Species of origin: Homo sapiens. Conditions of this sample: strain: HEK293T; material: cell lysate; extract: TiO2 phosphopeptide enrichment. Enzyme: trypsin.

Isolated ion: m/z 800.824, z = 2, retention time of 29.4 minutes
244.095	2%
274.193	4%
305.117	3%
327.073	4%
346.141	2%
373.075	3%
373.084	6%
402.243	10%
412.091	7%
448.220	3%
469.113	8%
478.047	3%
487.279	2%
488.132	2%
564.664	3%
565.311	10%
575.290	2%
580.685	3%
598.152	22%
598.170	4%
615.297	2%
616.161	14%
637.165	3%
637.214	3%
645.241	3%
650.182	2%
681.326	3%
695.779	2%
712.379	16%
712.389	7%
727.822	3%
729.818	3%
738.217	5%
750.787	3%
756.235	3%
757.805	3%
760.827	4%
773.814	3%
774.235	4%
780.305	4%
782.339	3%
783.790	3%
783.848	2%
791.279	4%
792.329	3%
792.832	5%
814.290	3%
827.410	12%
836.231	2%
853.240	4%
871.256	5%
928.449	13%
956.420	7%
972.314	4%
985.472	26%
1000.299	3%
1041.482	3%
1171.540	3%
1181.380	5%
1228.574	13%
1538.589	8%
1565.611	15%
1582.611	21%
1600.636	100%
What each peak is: y2 274.193, y3 402.243, y4 565.311, y5 712.379, y6 827.410, y7 928.449, y8 985.472, y10 1171.540, y11 1228.574, b2 373.075, b5 616.161, b7 774.235, b3-H2O 412.091, b4-H2O 469.113, b5-H2O 598.152, b7-H2O 756.235, b8-H2O 871.256, b10-H2O 1181.380, precursor 1600.636, internal-GGE 244.095
Assignment: EY(ph)GGEGTDFYQVR 99%
Modified residues: phosphorylation on Y2
Theoretical neutral mass: 1599.6243 Da
Bond coverage: 9 of 12
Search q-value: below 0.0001
Protein: Intraflagellar transport protein 172 homolog (IFT172, Q9UG01)
Residues: 673-685
Organism: Homo sapiens
Observed mass: 1599.633 Da
Order not fixed by the main ion series: E1-Y2, G4-E5, V12-R13